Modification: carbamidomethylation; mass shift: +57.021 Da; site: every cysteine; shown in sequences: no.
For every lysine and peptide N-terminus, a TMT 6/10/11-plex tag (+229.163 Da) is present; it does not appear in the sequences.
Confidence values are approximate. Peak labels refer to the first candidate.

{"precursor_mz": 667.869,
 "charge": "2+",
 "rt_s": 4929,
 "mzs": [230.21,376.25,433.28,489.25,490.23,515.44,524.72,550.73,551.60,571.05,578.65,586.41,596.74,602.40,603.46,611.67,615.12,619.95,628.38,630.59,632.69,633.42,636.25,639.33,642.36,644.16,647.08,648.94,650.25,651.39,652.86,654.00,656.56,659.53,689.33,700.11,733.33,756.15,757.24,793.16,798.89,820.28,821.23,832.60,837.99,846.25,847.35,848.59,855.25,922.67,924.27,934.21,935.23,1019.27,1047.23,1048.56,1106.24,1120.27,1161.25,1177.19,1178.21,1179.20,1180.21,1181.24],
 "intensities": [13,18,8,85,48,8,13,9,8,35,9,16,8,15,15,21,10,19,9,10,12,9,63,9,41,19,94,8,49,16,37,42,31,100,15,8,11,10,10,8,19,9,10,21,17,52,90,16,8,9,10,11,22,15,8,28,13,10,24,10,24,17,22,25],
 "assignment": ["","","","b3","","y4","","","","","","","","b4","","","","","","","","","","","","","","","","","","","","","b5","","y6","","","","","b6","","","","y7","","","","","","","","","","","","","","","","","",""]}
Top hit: SGDLSMNLLR
Assignment confidence: 99%
Mods: only the fixed ones; Bond coverage: 4 of 9; Protein match: SLIT-ROBO Rho GTPase-activating protein 3 (SRGAP3, O43295); Species: Homo sapiens; Observed mass: 1333.723 Da

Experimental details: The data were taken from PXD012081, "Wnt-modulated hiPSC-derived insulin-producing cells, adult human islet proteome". Sample: Homo sapiens. The protease used was trypsin. Mass spectrometer Orbitrap Fusion, fragmentation CID. The fragment scans are low resolution (about ±0.5 m/z).